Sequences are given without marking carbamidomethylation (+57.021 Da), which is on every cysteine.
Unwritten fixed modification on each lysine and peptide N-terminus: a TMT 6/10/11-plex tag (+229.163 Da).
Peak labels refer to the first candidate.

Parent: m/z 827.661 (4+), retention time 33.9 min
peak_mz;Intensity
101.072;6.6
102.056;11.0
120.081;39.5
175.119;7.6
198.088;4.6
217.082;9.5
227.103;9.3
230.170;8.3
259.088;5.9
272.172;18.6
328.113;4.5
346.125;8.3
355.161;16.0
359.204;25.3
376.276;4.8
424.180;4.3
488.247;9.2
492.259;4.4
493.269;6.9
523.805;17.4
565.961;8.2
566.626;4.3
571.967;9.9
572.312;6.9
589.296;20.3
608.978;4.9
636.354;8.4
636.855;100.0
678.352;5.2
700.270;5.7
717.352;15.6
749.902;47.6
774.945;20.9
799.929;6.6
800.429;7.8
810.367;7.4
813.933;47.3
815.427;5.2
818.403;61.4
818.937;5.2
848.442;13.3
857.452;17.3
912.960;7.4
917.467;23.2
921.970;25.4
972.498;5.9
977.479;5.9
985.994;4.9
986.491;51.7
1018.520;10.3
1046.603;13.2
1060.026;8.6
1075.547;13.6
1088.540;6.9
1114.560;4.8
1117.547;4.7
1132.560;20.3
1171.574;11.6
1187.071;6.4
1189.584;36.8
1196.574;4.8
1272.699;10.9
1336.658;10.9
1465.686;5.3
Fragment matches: 175.119 = y1; 272.172 = y2; 359.204 = y3; 488.247 = y4; 589.296 = y5; 717.352 = y6; 818.403 = y7; 917.467 = y8; 1018.520 = y9; 1075.547 = y10; 1132.560 = y11; 1189.584 = y12; 1336.658 = y13; 1465.686 = y14; 1046.603 = b5; 523.805 = b5++; 1272.699 = b7; 636.855 = b7++; 749.902 = b9++; 813.933 = b10++; 857.452 = b11++; 921.970 = b12++; 986.491 = b13++; 1060.026 = b14++; 1088.540 = b15++; 1114.560 = y11-H2O; 1171.574 = y12-H2O; 848.442 = b11-H2O++; 912.960 = b12-H2O++; 977.479 = b13-H2O++; 1187.071 = b18-H2O++; 217.082 = internal SE; 227.103 = internal EP; 328.113 = internal SEE-H2O; 346.125 = internal SEE; 355.161 = internal PEQ; 101.072 = Q immonium; 102.056 = E immonium; 120.081 = F immonium; 230.170 = intact tag
Sequence: KGWSEPEPEQSEEFGGGTVTQTESPR
Certainty: 99%
Theoretical neutral mass: 3306.6046 Da; Matched intensity: 83%; Bond coverage: 19 of 25; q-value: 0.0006; Protein: LIM domain and actin-binding protein 1 (Lima1, F1LR10); Residues: 613-638; Measured neutral mass: 3306.615 Da; Residues whose order the peaks leave open: K1-E5, P6-E7, P8-E9

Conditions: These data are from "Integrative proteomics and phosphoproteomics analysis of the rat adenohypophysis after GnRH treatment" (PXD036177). Species: Rattus norvegicus. Recorded for this sample: material: adenohypophysis; multiplexed conditions: negative control and GnRH (gonadorelin) treated. Digest: trypsin. Peptides were fragmented with HCD and the spectra were recorded on Q Exactive HF.